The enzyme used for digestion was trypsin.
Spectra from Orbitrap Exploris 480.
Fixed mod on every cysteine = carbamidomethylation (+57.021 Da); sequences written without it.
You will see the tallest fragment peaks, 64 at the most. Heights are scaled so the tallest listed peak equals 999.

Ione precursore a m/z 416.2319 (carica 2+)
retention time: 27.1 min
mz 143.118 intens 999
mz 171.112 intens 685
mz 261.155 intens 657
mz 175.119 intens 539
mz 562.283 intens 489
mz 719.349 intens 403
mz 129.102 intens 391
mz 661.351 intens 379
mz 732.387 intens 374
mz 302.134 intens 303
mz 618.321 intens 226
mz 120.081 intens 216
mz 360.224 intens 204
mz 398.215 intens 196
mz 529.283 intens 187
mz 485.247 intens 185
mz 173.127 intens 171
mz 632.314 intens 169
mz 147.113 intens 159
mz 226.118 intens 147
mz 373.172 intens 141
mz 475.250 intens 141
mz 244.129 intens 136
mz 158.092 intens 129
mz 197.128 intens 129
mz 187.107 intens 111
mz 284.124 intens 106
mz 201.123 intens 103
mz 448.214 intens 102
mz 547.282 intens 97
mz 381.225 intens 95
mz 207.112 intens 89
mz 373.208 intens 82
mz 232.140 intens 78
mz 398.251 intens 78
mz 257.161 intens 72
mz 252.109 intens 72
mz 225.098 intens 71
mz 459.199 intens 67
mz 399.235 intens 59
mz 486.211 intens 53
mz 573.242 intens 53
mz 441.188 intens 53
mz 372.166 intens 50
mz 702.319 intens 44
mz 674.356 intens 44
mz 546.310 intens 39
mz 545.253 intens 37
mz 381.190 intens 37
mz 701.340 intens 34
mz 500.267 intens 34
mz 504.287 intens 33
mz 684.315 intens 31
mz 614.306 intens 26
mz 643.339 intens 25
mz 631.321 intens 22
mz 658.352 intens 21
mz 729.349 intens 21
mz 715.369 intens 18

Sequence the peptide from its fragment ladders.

For precursor m/z 416.2319 and charge 2+: neutral mass 830.449 Da.

y series, reading in from the C-terminus, initial value water plus a proton (19.018):
y1 147.113: +128.095 = K
y2 261.155: +114.042 = N
y3 360.224: +99.069 = V
y4 475.250: +115.026 = D
y5 562.283: +87.033 = S
y6 661.351: +99.068 = V
y7 732.387: +71.036 = A
From the end of the y ladder to the whole peptide (MH+): 99.07 = V

The match is VAVSDVNK (calculated mass 830.450 Da).

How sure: 0.99
Labelled peaks: y1-H2O at 129.10; a2 at 143.12; y1 at 147.11; b2 at 171.11; internal-VS at 187.11; y2-NH3 at 244.13; y2 at 261.16; internal-VSD-H2O at 284.12; internal-VSD at 302.13; y3 at 360.22; internal-AVSD at 373.17; y4 at 475.25; y5-NH3 at 545.25; y5 at 562.28; y6-H2O at 643.34; y6 at 661.35; y7 at 732.39